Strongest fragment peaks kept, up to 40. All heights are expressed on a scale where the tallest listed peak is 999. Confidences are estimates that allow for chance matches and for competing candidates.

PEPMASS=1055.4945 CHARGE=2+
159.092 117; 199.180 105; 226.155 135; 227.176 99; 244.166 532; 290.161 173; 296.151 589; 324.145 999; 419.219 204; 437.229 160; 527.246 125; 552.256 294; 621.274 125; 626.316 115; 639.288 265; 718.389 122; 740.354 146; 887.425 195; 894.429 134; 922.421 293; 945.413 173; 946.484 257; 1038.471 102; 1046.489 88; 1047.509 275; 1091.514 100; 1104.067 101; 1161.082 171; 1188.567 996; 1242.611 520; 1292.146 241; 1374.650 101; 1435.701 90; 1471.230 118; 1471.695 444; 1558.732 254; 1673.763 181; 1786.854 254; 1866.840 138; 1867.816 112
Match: HWLDSPWPGFFNVD(-18.01)GEPK
Est. probability: 80%
Also possible: HWLDSPWPGFFNVDGE(-18.01)PK [5%]
These differ only in where the modification sits.
Source protein: 2-oxoglutarate dehydrogenase-like, mitochondrial (Ogdhl, E9Q7L0) | Residues: 589-606 | Protein's organism: Mus musculus | Measured neutral mass: 2108.974 Da
Ion assignments (best match): 244.166 is y2, 527.246 is y5, 626.316 is y6, 740.354 is y7, 887.425 is y8, 1091.514 is y10, 1188.567 is y11, 1374.650 is y12, 1471.695 is y13, 1558.732 is y14, 1673.763 is y15, 1786.854 is y16, 324.145 is b2, 437.229 is b3, 552.256 is b4, 639.288 is b5, 922.421 is b7, 226.155 is y2-H2O, 419.219 is b3-H2O, 621.274 is b5-H2O, 296.151 is a2, 894.429 is a7, 1046.489 is prec-H2O^2, 159.092 is W immonium

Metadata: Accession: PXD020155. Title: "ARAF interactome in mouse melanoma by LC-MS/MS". The biological source of the sample is Mus musculus. Experimental condition: strain: NRAS-mutated mouse melanoma cells; material: cultured melanoma cells; medium: HAM F-12 with 10% fetal bovine serum; extract: anti-ARAF immunoprecipitation, on-bead tryptic digest. Enzyme used for proteolysis: trypsin. MS2 spectra: HCD, acquired on Q Exactive HF-X.